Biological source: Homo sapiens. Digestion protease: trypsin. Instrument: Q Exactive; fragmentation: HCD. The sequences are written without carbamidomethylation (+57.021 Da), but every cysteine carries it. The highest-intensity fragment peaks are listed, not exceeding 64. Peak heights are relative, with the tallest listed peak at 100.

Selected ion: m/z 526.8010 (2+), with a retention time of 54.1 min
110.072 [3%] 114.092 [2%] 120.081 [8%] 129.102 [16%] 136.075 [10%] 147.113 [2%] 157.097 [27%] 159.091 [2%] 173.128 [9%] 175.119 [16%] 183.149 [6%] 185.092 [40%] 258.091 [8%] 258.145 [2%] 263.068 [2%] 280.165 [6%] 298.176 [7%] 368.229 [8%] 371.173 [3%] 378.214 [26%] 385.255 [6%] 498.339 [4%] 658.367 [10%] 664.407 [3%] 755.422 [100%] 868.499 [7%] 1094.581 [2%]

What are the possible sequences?
SPIPCLPLR [0.99]

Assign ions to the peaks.
a_2 = 157.097, y_1 = 175.119, b_2 = 185.092, PC internal = 258.091, b_3-H2O = 280.165, b_3 = 298.176, y_3-NH3 = 368.229, IPC internal = 371.173, y_6++ = 378.214, y_3 = 385.255, y_4 = 498.339, y_5 = 658.367, y_6 = 755.422, y_7 = 868.499

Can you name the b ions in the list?
b2 and b3.

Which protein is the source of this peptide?
Lethal(3)malignant brain tumor-like protein 3 (L3MBTL3, Q96JM7), residues 678 to 686.

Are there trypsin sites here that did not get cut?
There are none.